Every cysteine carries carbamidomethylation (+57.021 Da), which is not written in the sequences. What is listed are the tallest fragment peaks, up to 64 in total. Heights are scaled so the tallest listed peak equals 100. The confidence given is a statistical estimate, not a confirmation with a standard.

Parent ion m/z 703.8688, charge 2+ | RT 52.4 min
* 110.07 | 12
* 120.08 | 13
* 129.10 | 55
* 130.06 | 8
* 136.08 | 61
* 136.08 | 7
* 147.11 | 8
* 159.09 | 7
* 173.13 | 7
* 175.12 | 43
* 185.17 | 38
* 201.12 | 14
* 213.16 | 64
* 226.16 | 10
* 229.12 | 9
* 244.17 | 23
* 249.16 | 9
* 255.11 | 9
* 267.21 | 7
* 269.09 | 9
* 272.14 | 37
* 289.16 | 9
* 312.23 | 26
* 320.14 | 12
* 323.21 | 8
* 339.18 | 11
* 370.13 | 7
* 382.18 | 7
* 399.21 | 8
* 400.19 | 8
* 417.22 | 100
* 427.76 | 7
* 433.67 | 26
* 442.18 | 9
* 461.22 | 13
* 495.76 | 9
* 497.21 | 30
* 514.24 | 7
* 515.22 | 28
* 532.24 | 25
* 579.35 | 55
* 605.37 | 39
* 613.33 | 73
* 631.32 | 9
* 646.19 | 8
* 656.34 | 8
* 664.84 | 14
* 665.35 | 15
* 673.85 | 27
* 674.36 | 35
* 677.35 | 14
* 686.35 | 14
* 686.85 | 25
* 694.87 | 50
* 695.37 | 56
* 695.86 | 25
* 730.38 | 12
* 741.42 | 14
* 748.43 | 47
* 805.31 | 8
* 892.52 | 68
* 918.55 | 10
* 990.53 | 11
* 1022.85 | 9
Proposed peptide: LVVIVDVVDQNR with a calcium ion in place of two protons (+37.947 Da) (unlocalised)
Match confidence: 0.90
Measured neutral mass: 1405.723 Da
Peak identities:
- y(1)+, 175.12
- y(2)+, 289.16
- y(3)+, 417.22
- y(4)+, 532.24
- y(5)+, 631.32
- y(6)+, 730.38
- y(7)++, 442.18
- b(2)+, 213.16
- b(3)+, 312.23
- b(6)+, 677.35
- y(2)-NH3+, 272.14
- y(3)-H2O+, 399.21
- y(3)-NH3+, 400.19
- y(4)-H2O+, 514.24
- y(4)-NH3+, 515.22
- y(7)-NH3++, 433.67
- a(2)+, 185.17
- prec-H2O++, 694.87
- prec-H2O++ M+1, 695.37

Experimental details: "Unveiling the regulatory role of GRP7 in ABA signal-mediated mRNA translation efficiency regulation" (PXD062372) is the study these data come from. In terms of species, the sample is from Arabidopsis thaliana. Sample conditions: material: seedlings, 3 days old; strain: Col-0; genotype: pACTIN2::FLAG-eL18y transgenic; extract: anti-FLAG immunoprecipitate; method: in-gel digest, nanoLC-MS/MS Q Exactive. The protease used was trypsin. Dissociation method: HCD.